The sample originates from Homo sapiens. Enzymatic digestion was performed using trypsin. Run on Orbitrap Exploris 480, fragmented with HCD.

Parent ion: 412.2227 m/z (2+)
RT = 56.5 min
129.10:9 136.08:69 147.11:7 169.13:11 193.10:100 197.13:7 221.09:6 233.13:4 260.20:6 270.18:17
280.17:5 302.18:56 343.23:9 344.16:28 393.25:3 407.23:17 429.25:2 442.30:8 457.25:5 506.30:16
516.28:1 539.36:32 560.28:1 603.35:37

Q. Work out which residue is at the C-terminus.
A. Lysine (K).

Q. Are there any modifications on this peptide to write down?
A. Yes. Reportable: oxidation on M5.

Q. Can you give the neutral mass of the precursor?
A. The expression (m/z − 1.00728) × 2 evaluates to 822.431 Da.

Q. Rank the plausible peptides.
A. GYPVM(ox)IK
Confidence in the match: 99%

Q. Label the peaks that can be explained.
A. {"147.11": "y1", "260.20": "y2", "407.23": "y3", "506.30": "y4", "603.35": "y5", "302.18": "y5++", "221.09": "b2", "129.10": "y1-H2O", "343.23": "y3-CH4SO", "442.30": "y4-CH4SO", "539.36": "y5-CH4SO", "270.18": "y5-CH4SO++", "193.10": "a2", "169.13": "int PV-CO", "197.13": "int PV", "344.16": "int PVM(ox)", "457.25": "int PVM(ox)I", "136.08": "immonium Y"}

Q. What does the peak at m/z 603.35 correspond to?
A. The signal at m/z 603.35 corresponds to y5, namely the last 5 residues (PVMIK), charge 1+.

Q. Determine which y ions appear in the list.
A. y1, y2, y3, y4 and y5.